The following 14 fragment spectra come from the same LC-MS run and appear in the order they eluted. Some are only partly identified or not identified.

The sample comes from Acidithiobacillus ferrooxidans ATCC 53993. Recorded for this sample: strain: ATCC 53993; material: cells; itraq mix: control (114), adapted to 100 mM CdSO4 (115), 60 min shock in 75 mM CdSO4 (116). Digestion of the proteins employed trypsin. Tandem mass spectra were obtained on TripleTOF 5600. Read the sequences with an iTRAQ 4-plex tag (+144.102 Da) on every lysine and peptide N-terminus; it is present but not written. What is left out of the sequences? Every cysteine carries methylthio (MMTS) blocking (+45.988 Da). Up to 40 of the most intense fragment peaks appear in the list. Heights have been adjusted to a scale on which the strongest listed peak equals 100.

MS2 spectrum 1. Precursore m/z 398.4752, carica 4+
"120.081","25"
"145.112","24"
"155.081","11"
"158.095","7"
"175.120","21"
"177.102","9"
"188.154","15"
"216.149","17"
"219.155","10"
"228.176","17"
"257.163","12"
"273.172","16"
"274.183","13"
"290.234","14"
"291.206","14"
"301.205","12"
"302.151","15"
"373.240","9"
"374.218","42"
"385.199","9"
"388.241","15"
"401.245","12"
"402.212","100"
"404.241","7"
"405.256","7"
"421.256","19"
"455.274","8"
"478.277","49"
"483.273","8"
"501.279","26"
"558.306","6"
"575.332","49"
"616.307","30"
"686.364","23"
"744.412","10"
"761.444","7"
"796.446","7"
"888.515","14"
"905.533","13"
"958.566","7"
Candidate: AGEVDKQPGFVR
Certainty: very high
Alternatives: none found
Theoretical neutral mass: 1589.8769 Da
Intensity explained: 75%
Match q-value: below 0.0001
Annotation: y1 at 175.120, y2 at 274.183, y3 at 421.256, y4 at 478.277, y5 at 575.332, b1 at 216.149, b2 at 273.172, b3 at 402.212, b4 at 501.279, b5 at 616.307, b6 at 888.515, y1-NH3 at 158.095, y2-NH3 at 257.163, y5-NH3 at 558.306, y6-NH3 at 686.364, y7-NH3 at 958.566, b4-H2O at 483.273, a1 at 188.154, a3 at 374.218, int. PG at 155.081, int. PGF at 302.151, Imm-F at 120.081, whole tag at 145.112

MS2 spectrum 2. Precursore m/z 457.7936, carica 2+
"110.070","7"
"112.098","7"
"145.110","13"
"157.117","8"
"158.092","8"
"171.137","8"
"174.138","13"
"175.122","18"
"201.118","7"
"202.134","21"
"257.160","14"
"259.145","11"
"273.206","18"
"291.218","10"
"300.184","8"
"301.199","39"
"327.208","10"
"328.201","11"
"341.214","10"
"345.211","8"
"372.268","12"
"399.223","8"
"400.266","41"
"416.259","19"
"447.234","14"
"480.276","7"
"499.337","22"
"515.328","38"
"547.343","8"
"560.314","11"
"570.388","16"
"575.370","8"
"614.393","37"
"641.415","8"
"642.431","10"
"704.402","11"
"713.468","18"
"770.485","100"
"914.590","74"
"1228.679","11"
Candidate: GVVVAAVR
Certainty: very high
Alternatives: none found
Theoretical neutral mass: 913.5831 Da
Intensity explained: 59%
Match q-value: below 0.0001
Annotation: y1 at 175.122, y4 at 416.259, y5 at 515.328, y6 at 614.393, y7 at 713.468, b1 at 202.134, b2 at 301.199, b3 at 400.266, b4 at 499.337, b6 at 641.415, y1-NH3 at 158.092, y2-NH3 at 257.160, y3-NH3 at 328.201, a1 at 174.138, a2 at 273.206, a3 at 372.268, p at 914.590, whole tag at 145.110

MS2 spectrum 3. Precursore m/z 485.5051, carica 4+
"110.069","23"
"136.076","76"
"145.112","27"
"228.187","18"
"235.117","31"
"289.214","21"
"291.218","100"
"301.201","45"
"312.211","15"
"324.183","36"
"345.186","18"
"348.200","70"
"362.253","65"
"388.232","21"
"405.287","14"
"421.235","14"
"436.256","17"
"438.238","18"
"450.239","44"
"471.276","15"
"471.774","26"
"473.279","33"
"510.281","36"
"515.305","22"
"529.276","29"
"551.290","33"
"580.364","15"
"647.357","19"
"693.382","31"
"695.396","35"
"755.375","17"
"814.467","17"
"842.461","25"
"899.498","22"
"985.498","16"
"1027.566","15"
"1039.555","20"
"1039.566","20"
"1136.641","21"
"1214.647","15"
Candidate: YKDFGASYNDQAK
Certainty: very high
Alternatives: none found
Theoretical neutral mass: 1937.9849 Da
Intensity explained: 49%
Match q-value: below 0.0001
Annotation: y1 at 291.218, y2 at 362.253, b2 at 580.364, b3 at 695.396, b3++ at 348.200, b4 at 842.461, b5 at 899.498, b5++ at 450.239, b7++ at 529.276, y3-NH3 at 473.279, b7-H2O at 1039.555, a4 at 814.467, int. KD at 388.232, Imm-Y at 136.076

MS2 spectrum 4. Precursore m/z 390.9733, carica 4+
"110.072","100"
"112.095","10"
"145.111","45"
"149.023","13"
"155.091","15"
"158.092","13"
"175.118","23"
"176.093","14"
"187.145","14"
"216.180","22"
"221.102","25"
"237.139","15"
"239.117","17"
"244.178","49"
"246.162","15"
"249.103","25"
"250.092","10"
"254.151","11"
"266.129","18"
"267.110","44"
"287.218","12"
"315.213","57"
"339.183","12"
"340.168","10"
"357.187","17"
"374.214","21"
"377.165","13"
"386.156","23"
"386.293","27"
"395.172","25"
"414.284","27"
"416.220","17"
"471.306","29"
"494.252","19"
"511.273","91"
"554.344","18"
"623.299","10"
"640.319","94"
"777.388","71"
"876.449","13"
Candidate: VAVGTLVHEHQAR
Certainty: very high
Alternatives: none found
Theoretical neutral mass: 1559.8654 Da
Intensity explained: 74%
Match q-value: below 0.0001
Annotation: y1 at 175.118, y3 at 374.214, y4 at 511.273, y5 at 640.319, y6 at 777.388, y7 at 876.449, y11+++ at 416.220, b1 at 244.178, b2 at 315.213, b3 at 414.284, b4 at 471.306, y1-NH3 at 158.092, y3-NH3 at 357.187, y4-NH3 at 494.252, y5-NH3 at 623.299, b5-H2O at 554.344, a1 at 216.180, a2 at 287.218, a3 at 386.293, int. HE at 267.110, Imm-H at 110.072, whole tag at 145.111

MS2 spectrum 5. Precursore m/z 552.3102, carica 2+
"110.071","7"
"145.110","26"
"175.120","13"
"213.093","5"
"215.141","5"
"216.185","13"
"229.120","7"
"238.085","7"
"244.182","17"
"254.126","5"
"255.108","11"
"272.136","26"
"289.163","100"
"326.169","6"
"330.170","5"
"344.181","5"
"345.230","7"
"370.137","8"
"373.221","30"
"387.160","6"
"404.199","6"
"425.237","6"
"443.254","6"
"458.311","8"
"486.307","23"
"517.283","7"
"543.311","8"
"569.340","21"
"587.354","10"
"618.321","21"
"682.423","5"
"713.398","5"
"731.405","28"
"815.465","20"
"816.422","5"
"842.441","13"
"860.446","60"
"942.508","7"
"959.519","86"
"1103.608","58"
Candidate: VELTIDNR
Certainty: very high
Alternatives: none found
Theoretical neutral mass: 1102.6104 Da
Intensity explained: 70%
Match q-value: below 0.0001
Annotation: y1 at 175.120, y2 at 289.163, y5 at 618.321, y6 at 731.405, y7 at 860.446, b1 at 244.182, b2 at 373.221, b3 at 486.307, b4 at 587.354, b6 at 815.465, y2-NH3 at 272.136, y3-NH3 at 387.160, y6-H2O at 713.398, y7-H2O at 842.441, b4-H2O at 569.340, b5-H2O at 682.423, a1 at 216.185, a2 at 345.230, a3 at 458.311, p-H2O++ at 543.311, int. LT at 215.141, int. ID at 229.120, int. ELT-H2O at 326.169, int. TID at 330.170, int. ELT at 344.181, int. LTID at 443.254, whole tag at 145.110

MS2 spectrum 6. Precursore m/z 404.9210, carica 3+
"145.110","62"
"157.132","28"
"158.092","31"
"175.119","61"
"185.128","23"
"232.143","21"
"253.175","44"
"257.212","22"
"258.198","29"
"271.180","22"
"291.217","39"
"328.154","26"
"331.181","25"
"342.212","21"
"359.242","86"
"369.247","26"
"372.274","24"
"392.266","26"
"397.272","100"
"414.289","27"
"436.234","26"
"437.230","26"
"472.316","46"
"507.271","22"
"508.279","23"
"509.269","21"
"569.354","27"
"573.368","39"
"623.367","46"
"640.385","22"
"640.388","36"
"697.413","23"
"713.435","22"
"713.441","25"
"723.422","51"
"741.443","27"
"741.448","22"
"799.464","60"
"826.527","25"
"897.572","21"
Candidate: LRPETIAIR
Certainty: very high
Alternatives: none found
Theoretical neutral mass: 1211.7472 Da
Intensity explained: 61%
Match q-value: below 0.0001
Annotation: y1 at 175.119, y3 at 359.242, y4 at 472.316, y5 at 573.368, y7 at 799.464, b1 at 258.198, b2 at 414.289, b4 at 640.388, b5 at 741.443, y1-NH3 at 158.092, y2-NH3 at 271.180, y3-NH3 at 342.212, b2-NH3 at 397.272, b4-NH3 at 623.367, b5-H2O at 723.422, a5 at 713.441, int. IA-CO at 157.132, int. IA at 185.128, whole tag at 145.110

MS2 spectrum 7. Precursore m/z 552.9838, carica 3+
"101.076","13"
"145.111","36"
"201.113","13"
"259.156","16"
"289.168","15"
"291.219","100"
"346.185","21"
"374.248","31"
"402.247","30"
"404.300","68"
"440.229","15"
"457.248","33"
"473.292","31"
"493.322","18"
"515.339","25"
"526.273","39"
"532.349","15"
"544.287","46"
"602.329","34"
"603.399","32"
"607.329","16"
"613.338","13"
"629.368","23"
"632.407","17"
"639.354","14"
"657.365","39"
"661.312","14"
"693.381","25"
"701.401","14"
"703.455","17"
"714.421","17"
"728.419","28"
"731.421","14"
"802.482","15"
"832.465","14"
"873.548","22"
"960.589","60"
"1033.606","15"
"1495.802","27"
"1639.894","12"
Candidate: FTVDLARPRPGQR
Certainty: low
Alternatives: none found
Annotation: y4 at 457.248, b4 at 607.329, y4-NH3 at 440.229, y6-NH3 at 693.381, y9-NH3 at 1033.606

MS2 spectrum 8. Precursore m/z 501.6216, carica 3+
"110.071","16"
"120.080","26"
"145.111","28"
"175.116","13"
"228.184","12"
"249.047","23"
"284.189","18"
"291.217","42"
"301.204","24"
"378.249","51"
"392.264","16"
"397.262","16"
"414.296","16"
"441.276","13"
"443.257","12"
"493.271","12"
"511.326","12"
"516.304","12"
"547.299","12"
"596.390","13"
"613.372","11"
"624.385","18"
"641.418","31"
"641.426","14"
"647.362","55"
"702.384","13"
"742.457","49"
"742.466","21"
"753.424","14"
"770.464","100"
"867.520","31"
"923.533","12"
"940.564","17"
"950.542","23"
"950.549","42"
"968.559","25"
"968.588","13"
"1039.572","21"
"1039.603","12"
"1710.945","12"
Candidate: LM[Oxidation]IPSVVIPAM[Oxidation]R
Certainty: low
Alternatives: none found
Annotation: y1 at 175.116, y9++ at 493.271, b5 at 702.384, whole tag at 145.111

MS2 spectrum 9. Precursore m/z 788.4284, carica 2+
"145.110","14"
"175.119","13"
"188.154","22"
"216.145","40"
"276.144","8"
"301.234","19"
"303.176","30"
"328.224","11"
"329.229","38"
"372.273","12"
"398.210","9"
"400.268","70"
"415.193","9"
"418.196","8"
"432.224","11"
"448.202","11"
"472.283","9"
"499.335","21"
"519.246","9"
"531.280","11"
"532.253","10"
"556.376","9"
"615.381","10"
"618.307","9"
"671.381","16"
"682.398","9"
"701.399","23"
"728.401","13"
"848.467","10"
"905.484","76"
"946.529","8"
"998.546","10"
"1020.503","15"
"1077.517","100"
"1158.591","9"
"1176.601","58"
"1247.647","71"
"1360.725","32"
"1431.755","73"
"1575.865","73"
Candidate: AIAVGDGFAVVEQR
Certainty: very high
Alternatives: none found
Theoretical neutral mass: 1574.8538 Da
Intensity explained: 81%
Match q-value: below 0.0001
Annotation: y1 at 175.119, y2 at 303.176, y3 at 432.224, y4 at 531.280, y6 at 701.399, y7 at 848.467, y8 at 905.484, y9 at 1020.503, y10 at 1077.517, y11 at 1176.601, y12 at 1247.647, y13 at 1360.725, b1 at 216.145, b2 at 329.229, b3 at 400.268, b4 at 499.335, b6 at 671.381, b7 at 728.401, b9 at 946.529, y3-NH3 at 415.193, y11-H2O at 1158.591, a1 at 188.154, a2 at 301.234, a3 at 372.273, p at 1575.865, whole tag at 145.110

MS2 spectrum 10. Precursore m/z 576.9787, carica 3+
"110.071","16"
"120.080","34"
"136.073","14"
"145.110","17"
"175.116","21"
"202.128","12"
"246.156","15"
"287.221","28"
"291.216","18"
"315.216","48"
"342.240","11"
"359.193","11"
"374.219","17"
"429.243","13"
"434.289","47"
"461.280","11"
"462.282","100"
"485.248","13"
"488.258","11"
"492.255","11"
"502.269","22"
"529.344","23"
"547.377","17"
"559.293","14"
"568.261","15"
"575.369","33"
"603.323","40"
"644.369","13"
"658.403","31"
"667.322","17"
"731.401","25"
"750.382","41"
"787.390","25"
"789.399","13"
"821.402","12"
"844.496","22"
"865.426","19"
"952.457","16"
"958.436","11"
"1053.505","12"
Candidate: GLFITTSDFTQQAR
Certainty: very high
Alternatives: none found
Theoretical neutral mass: 1727.8964 Da
Intensity explained: 66%
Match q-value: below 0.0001
Annotation: y1 at 175.116, y2 at 246.156, y3 at 374.219, y4 at 502.269, y5 at 603.323, y6 at 750.382, y7 at 865.426, y8 at 952.457, y9 at 1053.505, b1 at 202.128, b2 at 315.216, b3 at 462.282, b4 at 575.369, y4-NH3 at 485.248, b5-H2O at 658.403, a2 at 287.221, a3 at 434.289, a4 at 547.377, Imm-F at 120.080, whole tag at 145.110

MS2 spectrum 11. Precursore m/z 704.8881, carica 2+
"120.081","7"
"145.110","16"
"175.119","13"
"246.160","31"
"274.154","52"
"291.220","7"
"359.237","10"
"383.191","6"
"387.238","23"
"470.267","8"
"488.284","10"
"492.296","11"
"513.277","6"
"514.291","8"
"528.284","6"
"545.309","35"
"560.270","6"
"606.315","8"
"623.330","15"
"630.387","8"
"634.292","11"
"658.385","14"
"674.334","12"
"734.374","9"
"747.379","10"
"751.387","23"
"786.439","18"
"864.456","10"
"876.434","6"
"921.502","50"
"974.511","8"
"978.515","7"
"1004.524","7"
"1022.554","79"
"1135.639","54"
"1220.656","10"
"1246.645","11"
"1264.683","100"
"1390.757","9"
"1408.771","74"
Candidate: EITGIQMGFLR
Certainty: very high
Alternatives: none found
Theoretical neutral mass: 1407.7666 Da
Intensity explained: 71%
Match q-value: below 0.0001
Annotation: y1 at 175.119, y4 at 492.296, y5 at 623.330, y6 at 751.387, y8 at 921.502, y9 at 1022.554, y10 at 1135.639, b1 at 274.154, b2 at 387.238, b3 at 488.284, b4 at 545.309, b5 at 658.385, b6 at 786.439, b8 at 974.511, y5-NH3 at 606.315, y6-NH3 at 734.374, y9-H2O at 1004.524, b3-H2O at 470.267, a1 at 246.160, a2 at 359.237, p at 1408.771, Imm-F at 120.081, whole tag at 145.110

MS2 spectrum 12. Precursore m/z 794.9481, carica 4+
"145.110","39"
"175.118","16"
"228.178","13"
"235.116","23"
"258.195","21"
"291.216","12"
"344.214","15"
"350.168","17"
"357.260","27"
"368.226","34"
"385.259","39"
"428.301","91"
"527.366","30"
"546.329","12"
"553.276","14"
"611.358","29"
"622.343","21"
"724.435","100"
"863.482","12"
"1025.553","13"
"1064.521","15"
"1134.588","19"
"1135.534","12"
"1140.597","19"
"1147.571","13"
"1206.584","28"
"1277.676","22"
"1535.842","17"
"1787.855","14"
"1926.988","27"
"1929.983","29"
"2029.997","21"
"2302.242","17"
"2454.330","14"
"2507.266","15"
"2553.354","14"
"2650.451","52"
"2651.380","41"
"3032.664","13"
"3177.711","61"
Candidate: IVAVPHDKVAAGYSAIRDVSDLPEPLR
Certainty: high
Alternatives: none found
Theoretical neutral mass: 3175.7597 Da
Intensity explained: 55%
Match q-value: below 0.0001
Annotation: y1 at 175.118, y3 at 385.259, y5 at 611.358, y6 at 724.435, y9 at 1025.553, y10 at 1140.597, y18 at 1929.983, y22 at 2553.354, y23 at 2650.451, b1 at 258.195, b2 at 357.260, b3 at 428.301, b4 at 527.366, y3-NH3 at 368.226, int. PHDK at 622.343, whole tag at 145.110

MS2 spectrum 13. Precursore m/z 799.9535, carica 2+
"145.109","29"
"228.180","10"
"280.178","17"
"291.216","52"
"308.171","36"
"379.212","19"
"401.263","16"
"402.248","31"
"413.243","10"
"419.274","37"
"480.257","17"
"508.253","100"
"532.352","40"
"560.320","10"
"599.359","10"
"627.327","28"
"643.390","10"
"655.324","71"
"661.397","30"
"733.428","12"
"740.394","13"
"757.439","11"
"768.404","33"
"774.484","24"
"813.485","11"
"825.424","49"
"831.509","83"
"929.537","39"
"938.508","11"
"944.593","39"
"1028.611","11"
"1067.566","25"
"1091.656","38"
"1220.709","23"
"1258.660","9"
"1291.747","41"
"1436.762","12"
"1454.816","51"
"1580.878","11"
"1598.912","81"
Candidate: YAEFLGLEIQK
Certainty: very high
Alternatives: none found
Theoretical neutral mass: 1597.8959 Da
Intensity explained: 83%
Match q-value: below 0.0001
Annotation: y1 at 291.216, y2 at 419.274, y3 at 532.352, y4 at 661.397, y5 at 774.484, y6 at 831.509, y7 at 944.593, y8 at 1091.656, y9 at 1220.709, y10 at 1291.747, b1 at 308.171, b2 at 379.212, b3 at 508.253, b4 at 655.324, b5 at 768.404, b6 at 825.424, b7 at 938.508, b8 at 1067.566, y2-H2O at 401.263, y2-NH3 at 402.248, y4-H2O at 643.390, y6-H2O at 813.485, a1 at 280.178, a3 at 480.257, a4 at 627.327, p at 1598.912, int. LGLE at 413.243, whole tag at 145.109

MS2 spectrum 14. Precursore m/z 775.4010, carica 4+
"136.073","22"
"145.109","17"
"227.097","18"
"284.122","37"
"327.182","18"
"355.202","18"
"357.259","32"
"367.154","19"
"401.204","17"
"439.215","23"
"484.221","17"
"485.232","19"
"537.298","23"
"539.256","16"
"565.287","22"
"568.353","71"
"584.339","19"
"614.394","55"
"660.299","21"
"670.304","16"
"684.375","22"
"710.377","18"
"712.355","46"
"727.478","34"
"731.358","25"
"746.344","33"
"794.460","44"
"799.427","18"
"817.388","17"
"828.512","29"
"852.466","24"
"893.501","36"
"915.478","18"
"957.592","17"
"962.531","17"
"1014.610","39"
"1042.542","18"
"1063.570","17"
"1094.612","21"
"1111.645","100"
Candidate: VLPNPEVCPEGAEFDAEPGETIIAAALR
Certainty: high
Alternatives: none found
Theoretical neutral mass: 3097.5222 Da
Intensity explained: 45%
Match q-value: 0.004
Annotation: y6 at 614.394, y7 at 727.478, y8 at 828.512, y11 at 1111.645, b2 at 357.259, b4 at 568.353, b6 at 794.460, b7 at 893.501, y11-NH3 at 1094.612, int. PEG at 284.122, int. GETI at 401.204, whole tag at 145.109